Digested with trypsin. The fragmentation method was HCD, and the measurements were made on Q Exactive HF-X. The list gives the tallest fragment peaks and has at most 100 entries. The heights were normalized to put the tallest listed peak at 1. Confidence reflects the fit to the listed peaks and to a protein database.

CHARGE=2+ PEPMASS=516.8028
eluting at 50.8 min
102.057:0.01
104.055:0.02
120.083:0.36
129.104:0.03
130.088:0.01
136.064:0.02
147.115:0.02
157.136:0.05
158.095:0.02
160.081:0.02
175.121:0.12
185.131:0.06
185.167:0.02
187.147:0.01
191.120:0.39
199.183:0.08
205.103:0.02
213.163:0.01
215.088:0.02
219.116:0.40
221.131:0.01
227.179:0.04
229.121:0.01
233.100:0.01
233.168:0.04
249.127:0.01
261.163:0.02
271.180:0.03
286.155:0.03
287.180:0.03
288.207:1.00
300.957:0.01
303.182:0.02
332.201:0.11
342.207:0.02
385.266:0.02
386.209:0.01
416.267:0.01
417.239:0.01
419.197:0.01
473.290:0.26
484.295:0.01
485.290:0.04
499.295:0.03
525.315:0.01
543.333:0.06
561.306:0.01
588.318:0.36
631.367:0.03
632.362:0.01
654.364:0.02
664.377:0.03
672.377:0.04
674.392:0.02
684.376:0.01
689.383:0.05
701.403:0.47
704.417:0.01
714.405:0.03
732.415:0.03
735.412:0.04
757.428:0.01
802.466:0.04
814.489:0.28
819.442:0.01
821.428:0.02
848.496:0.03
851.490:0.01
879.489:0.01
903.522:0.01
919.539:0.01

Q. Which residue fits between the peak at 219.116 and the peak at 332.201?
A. The two peaks differ by 113.085; this matches leucine or isoleucine (L/I), residue mass 113.084.

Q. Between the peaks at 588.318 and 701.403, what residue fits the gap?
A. A difference of 113.085 is observed; it matches leucine or isoleucine (L/I), residue mass 113.084.

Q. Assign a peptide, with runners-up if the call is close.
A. AFILDGIQR
Assignment confidence: near certain, 99%
Other contenders: none

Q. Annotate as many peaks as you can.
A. 701.40 y_6; 219.12 b_2; 191.12 a_2; 120.08 Imm-F; 588.32 y_5; 814.49 y_7; 473.29 y_4; 175.12 y_1; 332.20 b_3; 199.18 int IL-CO; 233.17 int FI-CO; 227.18 int IL; 286.16 y_2-NH3; 303.18 y_2; 342.21 int ILD; 261.16 int FI; 158.10 y_1-NH3; 416.27 y_3; 229.12 int LD; 684.38 y_6-NH3
Likely co-fragmented peptide: IRDVFTFEGTPIR (3+), giving 288.21 y_2; 484.30 b_4; 543.33 y_5; 631.37 b_5; 672.38 y_6; 732.42 b_6; 819.44 y_7; 879.49 b_7